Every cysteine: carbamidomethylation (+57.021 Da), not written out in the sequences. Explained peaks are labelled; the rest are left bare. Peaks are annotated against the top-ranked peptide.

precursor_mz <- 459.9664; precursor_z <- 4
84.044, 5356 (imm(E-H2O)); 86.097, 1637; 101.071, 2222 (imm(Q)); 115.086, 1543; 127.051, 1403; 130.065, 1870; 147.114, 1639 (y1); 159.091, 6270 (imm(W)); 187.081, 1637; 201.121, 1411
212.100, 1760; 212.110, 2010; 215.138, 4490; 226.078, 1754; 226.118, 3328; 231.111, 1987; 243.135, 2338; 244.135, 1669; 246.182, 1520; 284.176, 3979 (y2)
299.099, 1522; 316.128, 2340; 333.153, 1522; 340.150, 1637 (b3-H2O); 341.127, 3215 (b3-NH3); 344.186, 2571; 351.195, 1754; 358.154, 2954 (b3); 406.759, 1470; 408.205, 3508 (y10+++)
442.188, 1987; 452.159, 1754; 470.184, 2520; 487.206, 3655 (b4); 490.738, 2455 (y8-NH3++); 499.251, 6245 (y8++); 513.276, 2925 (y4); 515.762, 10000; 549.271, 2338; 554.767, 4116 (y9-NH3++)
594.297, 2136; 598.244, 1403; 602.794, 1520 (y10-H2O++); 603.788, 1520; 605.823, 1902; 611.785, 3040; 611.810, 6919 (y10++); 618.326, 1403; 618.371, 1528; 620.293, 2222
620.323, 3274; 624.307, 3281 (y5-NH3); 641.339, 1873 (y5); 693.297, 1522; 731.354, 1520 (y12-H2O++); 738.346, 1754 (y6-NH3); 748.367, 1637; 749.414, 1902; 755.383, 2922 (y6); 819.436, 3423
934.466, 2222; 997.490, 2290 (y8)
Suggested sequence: GNWEQPQNQNQTQHK
P(correct): 99%
PTMs: none | Calculated monoisotopic mass: 1835.8299 Da | Error: +3.6 ppm | Backbone bonds with an ion: 9 of 14 | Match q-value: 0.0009 | Observed mass: 1835.836 Da

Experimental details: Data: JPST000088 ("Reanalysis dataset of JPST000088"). In terms of species, the sample is from Homo sapiens. Raw data were re-searched with three search engines and a combined score under target-decoy FDR control. Runs are repeated analyses of the same fibroblast line, with no experimental groups. Proteolysis: trypsin. Analysis was carried out on TripleTOF 5600.